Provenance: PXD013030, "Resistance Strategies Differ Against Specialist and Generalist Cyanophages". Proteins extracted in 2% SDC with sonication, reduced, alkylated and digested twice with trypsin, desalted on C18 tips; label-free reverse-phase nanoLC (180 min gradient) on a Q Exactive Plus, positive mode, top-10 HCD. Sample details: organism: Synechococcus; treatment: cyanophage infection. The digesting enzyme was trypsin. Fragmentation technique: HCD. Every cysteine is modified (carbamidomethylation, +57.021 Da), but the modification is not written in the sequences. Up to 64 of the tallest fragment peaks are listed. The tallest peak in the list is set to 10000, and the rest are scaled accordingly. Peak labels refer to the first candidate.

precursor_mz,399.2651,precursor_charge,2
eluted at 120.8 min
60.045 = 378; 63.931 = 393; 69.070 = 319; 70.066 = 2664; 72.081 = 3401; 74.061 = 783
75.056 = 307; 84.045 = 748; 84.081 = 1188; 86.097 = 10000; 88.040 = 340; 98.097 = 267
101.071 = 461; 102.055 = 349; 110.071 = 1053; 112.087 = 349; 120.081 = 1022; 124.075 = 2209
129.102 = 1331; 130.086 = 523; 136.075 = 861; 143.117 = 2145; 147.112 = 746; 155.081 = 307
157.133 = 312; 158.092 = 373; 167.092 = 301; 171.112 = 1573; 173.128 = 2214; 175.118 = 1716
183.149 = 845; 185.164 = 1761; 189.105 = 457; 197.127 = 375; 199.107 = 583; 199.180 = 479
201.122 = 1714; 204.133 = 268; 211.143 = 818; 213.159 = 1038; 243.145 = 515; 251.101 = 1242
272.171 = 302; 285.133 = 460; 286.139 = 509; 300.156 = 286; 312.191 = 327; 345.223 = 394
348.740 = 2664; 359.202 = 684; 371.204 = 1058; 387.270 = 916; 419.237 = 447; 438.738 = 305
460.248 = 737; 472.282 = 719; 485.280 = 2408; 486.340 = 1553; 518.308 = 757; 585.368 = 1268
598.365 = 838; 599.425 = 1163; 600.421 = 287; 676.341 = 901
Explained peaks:
ion	m/z
immonium P	70.066
immonium V	72.081
a1	74.061
immonium L/I	86.097
immonium R-17	112.087
y1-17	158.092
a2	171.112
y1	175.118
PL-28 internal	183.149
LV-28 internal	185.164
b2	199.107
PL internal	211.143
LV internal	213.159
b3	312.191
y6(2+)	348.740
y3	387.270
y4	486.340
y5	599.425
Top hit: TPLVLVR (very strong)
PTMs: none
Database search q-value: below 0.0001
Residues whose order the peaks leave open: L5-V6